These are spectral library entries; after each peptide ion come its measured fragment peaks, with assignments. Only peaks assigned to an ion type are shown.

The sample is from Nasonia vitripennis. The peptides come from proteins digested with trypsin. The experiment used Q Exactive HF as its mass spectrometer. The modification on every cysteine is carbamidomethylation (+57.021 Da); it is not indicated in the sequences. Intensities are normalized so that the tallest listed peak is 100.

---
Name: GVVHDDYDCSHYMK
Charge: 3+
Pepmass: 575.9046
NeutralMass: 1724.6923
data:
  129.102: 100  # a2
  130.086: 32  # y1-NH3
  133.043: 9  # Imm-C(cam)
  136.076: 28  # Imm-Y
  147.113: 49  # y1
  157.097: 12  # b2
  278.153: 13  # y2
  441.215: 12  # y3
  490.853: 13  # y11+++
  578.275: 6  # y4
  623.282: 10  # b6
  643.246: 9  # b11++
  665.308: 12  # y5
  735.772: 20  # y11++
  825.327: 9  # y6
  901.370: 10  # b8
  940.360: 7  # y7
  1333.487: 7  # y10
How sure: secure

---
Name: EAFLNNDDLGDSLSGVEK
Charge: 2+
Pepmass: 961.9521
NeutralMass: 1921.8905
data:
  147.112: 40  # y1
  201.086: 66  # b2
  258.146: 24  # y2-H2O
  276.156: 45  # y2
  348.154: 69  # b3
  432.245: 35  # y4
  519.274: 45  # y5
  719.397: 56  # y7
  834.421: 32  # y8
  891.444: 100  # y9
  1004.507: 70  # y10
  1119.553: 55  # y11
  1234.580: 53  # y12
  1348.639: 59  # y13
  1445.655: 28  # y14-NH3
  1462.660: 85  # y14
How sure: secure

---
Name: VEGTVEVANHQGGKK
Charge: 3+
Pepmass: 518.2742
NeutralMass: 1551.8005
data:
  129.102: 28  # y1-H2O
  130.086: 6  # y1-NH3
  147.113: 14  # y1
  159.076: 3  # internal GT
  201.123: 100  # a2
  229.118: 62  # b2
  270.108: 6  # internal EGT-H2O
  288.118: 3  # internal EGT
  332.226: 2  # y3
  369.176: 16  # b4-H2O
  387.187: 18  # b4
  389.248: 9  # y4
  420.226: 2  # y8++
  468.240: 3  # b5-H2O
  469.761: 12  # y9++
  486.258: 2  # b5
  525.279: 4  # y10-H2O++
  525.773: 4  # y10-NH3++
  534.281: 11  # y10++
  575.301: 2  # y11-NH3++
  583.817: 18  # y11++
  634.339: 8  # y12++
  653.847: 12  # y13-H2O++
  662.850: 68  # y13++
  718.366: 17  # y14-H2O++
  727.374: 27  # y14++
  768.408: 18  # y7
  822.427: 4  # y8-NH3
  839.447: 37  # y8
  938.514: 24  # y9
  1050.531: 3  # y10-NH3
  1067.562: 22  # y10
  1166.624: 2  # y11
How sure: secure